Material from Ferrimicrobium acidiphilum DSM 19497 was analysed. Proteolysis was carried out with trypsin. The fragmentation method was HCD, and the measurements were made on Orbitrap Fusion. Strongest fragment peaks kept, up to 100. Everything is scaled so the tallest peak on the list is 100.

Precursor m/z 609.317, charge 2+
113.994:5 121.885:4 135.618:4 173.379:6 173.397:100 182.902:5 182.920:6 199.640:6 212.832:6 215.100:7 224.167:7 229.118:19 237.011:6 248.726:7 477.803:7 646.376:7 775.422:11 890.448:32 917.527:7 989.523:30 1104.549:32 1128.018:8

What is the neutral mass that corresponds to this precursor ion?
Taking the proton mass 1.00728 off the m/z and then multiplying by 2 gives 1216.619 Da.

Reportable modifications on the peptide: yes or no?
Yes. Mods: deamidation on N4.

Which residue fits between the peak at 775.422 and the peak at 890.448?
That is a gap of 115.026, so it matches asparagine (N) with deamidation (residue mass 115.027).

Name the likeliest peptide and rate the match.
IDVN[Deamidated]EESGLIK
ID confidence: 99%
Alternative assignments: nothing close

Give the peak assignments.
y6 at 646.376, y7 at 775.422, y8 at 890.448, y9 at 989.523, y10 at 1104.549, b2 at 229.118

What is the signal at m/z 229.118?
The identity of the m/z 229.118 peak is b2: the first 2 residues (ID), charge 1+.

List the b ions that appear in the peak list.
b2.